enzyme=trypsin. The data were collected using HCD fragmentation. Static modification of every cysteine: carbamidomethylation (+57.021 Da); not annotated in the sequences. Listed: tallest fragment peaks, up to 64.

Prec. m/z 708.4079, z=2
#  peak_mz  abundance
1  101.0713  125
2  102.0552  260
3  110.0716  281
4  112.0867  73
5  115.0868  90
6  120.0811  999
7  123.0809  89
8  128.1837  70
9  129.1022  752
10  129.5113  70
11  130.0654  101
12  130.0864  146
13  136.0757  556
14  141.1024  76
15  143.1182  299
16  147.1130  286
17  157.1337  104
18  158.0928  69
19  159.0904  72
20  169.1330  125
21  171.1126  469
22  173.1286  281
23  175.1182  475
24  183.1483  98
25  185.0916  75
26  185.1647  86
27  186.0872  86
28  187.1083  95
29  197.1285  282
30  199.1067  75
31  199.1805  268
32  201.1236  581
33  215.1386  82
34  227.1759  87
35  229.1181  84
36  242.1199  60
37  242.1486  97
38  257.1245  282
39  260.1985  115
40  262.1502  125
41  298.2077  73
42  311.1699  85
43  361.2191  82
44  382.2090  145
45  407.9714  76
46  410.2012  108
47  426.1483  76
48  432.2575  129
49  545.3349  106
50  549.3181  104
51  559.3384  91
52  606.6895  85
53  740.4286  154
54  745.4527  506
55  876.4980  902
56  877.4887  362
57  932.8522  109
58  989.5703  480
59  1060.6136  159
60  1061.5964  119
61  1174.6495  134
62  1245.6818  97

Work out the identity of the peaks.
y1 175.12
y2 262.15
y3 361.22
y4 432.26
y5 545.33
y7 745.45
y8 876.50
y9 989.57
y10 1060.61
y11 1174.65
y12 1245.68
b2 171.11
b3 242.15
y1-NH3 158.09
b5-NH3 410.20
a2 143.12
int AAN 257.12
immonium R-NH3 112.09

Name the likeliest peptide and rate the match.
VAANALMSLLAVSR
Posterior probability: 0.99
Other candidates: none found

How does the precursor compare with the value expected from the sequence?
With a calculated m/z of 708.4056, the error comes to +3.3 ppm.